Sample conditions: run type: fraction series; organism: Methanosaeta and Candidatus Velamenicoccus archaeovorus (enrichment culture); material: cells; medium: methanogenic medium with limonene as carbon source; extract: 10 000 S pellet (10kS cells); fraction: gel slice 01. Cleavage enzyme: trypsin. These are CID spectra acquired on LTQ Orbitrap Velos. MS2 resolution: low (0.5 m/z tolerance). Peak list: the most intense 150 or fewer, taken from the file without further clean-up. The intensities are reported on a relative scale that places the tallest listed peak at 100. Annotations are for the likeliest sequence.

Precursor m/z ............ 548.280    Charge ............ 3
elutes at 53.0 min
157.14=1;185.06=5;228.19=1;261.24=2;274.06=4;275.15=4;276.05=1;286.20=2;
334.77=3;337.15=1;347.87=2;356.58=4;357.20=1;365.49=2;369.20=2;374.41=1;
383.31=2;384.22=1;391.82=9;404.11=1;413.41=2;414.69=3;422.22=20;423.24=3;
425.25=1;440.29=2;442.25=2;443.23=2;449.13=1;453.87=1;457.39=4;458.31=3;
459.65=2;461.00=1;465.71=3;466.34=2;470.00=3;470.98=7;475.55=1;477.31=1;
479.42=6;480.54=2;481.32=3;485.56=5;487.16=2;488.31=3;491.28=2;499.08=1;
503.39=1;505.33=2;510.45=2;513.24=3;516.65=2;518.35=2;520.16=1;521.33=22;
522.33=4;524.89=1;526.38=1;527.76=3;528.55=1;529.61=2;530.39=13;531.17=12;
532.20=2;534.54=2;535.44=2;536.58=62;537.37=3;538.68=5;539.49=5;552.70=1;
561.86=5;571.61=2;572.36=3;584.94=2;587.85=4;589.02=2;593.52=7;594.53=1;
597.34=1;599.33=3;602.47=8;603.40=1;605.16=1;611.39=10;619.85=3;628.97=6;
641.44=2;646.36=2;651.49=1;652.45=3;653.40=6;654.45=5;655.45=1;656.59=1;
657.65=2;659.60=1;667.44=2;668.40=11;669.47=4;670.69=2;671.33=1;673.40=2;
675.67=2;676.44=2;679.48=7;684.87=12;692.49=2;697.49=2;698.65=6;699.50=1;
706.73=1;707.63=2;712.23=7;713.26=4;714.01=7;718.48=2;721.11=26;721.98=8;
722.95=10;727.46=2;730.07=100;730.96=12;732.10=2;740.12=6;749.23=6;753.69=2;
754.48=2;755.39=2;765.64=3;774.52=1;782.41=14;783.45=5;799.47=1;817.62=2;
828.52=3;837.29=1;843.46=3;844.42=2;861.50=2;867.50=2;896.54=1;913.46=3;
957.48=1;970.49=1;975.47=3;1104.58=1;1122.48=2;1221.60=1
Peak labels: 185.06 [b2]; 286.20 [b3]; 369.20 [b4-H2O]; 391.82 [y6++]; 422.22 [y3]; 423.24 [y3 isotope]; 440.29 [b5-H2O]; 457.39 [y7++]; 488.31 [b10++]; 521.33 [y4]; 522.33 [y4 isotope]; 536.58 [y9++]; 561.86 [b11++]; 572.36 [b6]; 602.47 [b12-H2O++]; 611.39 [b12++]; 628.97 [y11++]; 668.40 [y5]; 669.47 [y5 isotope]; 679.48 [y12++]; 684.87 [b13++]; 721.11 [y13-H2O++]; 730.07 [y13++]; 782.41 [y6]; 783.45 [y6 isotope]; 861.50 [b9]; 913.46 [y7]; 975.47 [b10]; 1122.48 [b11]
Peptide candidates:
1. AITTANTGMNFVFQK: 99%
Share of listed intensity explained: 53%
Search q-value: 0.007
Observed mass: 1641.818 Da
Peptide ends: one end was not made by the enzyme
Residues the ladder does not order: A1-I2, A5-N6, T7-G8, Q14-K15